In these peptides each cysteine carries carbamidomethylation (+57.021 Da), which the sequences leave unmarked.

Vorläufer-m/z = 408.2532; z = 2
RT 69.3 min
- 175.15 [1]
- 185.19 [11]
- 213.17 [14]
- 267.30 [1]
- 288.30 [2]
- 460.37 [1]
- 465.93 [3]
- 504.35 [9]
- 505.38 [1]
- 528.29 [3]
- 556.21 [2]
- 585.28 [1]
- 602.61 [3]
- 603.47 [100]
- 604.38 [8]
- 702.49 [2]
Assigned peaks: y1 +R = 175.15 | y2 +L = 288.30 | y4 +TD = 504.35 | y5 +V = 603.47 | b2 +IV = 213.17 | b5 +VTD = 528.29 | a2 = 185.19 | y4 isotope = 505.38 | y5 isotope = 604.38
Likeliest peptide: IVVTDLR (confidence 0.99)
Precursor error: +0.7 ppm
Matched intensity: 92%
Cleavages seen: 4 of 6
Source protein: FHA domain-containing protein (B9G79_15965, A0A1Z3NBY4)
Residues: 54-60
Residues whose order the peaks leave open: I1-V2, T4-D5

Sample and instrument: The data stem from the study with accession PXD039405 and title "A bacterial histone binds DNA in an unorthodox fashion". Sample conditions: organism: Bdellovibrio bacteriovorus; material: cells; extract: sucrose gradient top fraction (soluble cytosolic proteins); method: LTQ Orbitrap Velos, CID, 120 min stepped gradient. Digestion protease: trypsin. The spectra were recorded with CID fragmentation. Fragment m/z values are accurate only to about 0.5.